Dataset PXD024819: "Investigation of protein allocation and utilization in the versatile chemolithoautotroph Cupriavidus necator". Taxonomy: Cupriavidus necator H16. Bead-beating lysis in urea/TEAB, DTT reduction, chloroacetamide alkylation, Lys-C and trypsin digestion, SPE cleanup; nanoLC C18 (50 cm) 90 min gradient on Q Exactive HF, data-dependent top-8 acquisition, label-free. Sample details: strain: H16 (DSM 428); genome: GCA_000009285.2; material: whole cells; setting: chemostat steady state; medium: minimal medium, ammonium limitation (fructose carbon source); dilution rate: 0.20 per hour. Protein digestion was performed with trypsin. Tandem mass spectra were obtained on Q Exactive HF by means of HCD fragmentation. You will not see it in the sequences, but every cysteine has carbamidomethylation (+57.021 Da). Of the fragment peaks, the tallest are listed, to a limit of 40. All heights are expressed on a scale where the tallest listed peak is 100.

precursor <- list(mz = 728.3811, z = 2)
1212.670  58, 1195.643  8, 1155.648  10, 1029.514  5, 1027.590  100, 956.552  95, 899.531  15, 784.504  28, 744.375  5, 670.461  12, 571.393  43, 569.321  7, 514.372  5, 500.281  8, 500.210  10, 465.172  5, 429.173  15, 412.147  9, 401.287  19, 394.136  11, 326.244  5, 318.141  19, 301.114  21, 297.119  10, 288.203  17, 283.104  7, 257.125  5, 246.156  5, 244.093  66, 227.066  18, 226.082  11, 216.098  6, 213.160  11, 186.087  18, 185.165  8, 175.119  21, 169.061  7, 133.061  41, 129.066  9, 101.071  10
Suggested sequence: DQGQAGDNVGLLLR, confident
Mass error: -0.1 ppm
Backbone bonds with an ion: 12 of 13
Stretches of unproven order: D1-Q2
Peak assignments:
175.119	y1
288.203	y2
401.287	y3
514.372	y4
571.393	y5
670.461	y6
784.504	y7
899.531	y8
956.552	y9
1027.590	y10
1155.648	y11
1212.670	y12
244.093	b2
301.114	b3
429.173	b4
500.210	b5
569.321	y11-H2O 2+
1195.643	y12-NH3
226.082	b2-H2O
227.066	b2-NH3
283.104	b3-H2O
412.147	b4-NH3
216.098	a2
129.066	int. AG
186.087	int. QG
257.125	int. GQA
101.071	imm Q